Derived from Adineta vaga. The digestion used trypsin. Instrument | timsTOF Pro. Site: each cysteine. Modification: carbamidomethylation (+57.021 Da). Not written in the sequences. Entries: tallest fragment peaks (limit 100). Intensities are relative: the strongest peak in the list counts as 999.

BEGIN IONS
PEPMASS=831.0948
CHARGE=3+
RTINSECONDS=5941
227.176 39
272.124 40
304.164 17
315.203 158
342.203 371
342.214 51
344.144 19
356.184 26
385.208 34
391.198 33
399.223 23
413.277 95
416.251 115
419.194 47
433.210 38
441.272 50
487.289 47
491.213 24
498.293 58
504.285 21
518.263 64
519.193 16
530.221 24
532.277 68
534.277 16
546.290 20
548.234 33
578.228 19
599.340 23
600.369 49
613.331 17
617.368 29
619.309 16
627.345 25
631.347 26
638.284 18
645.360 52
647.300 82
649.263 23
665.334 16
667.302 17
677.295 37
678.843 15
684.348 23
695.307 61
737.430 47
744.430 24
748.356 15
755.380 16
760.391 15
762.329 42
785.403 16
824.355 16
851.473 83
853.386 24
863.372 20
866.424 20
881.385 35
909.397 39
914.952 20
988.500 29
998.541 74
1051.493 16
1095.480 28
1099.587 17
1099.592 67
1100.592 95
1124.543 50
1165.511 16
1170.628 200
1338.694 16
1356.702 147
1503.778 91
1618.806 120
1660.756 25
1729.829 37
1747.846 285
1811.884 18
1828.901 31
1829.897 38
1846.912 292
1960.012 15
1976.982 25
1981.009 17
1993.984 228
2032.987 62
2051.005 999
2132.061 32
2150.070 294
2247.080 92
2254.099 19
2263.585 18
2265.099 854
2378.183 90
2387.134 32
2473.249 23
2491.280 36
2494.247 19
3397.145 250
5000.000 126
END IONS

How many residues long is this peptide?
Peptide length = 22 residues.

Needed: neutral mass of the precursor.
M = (m/z − 1.00728) × 3 = 2490.263 Da.

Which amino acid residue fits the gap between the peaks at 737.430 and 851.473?
The observed gap, 114.043, agrees with the residue mass of asparagine (N), 114.043.

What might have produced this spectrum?
LIDVGFVEDFWATFNHLATPAK
Assignment confidence: high

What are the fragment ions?
y18 (2051.005), y20 (2265.099), b3 (342.203), y19 (2150.070), y16 (1846.912), y15 (1747.846), y17 (1993.984), y11 (1170.628), y3 (315.203), y12 (1356.702), y14 (1618.806), y4 (416.251), a4 (413.277), y20-H2O (2247.080), y13 (1503.778), y21 (2378.183), y8 (851.473), y9 (998.541), y10 (1099.592), y18-H2O (2032.987), b5 (498.293), b6 (645.360), b4 (441.272), y20-NH3++ (1124.543), y6 (600.369), y7 (737.430), int DVGF (419.194), y5 (487.289), int DVG (272.124), b2 (227.176), int GFVE (433.210), y16-NH3 (1829.897), y15-H2O (1729.829), parent (2491.280), int IDVG (385.208), y19-H2O (2132.061), y16-H2O (1828.901), b9 (988.500), a6 (617.368), b6-H2O (627.345), int FVED (491.213), b7 (744.430), y4-NH3 (399.223), y16-H2O++ (914.952), int EDFW (578.228), int VED (344.144), int VGF (304.164), y12-H2O (1338.694)

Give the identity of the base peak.
Peak m/z 2051.005 -> y18: the last 18 residues (GFVEDFWATFNHLATPAK), charge 1+.

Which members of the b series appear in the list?
b2, b3, b4, b5, b6, b7 and b9.

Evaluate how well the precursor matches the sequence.
Calc. m/z 831.0934, error +1.7 ppm.

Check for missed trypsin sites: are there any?
None present.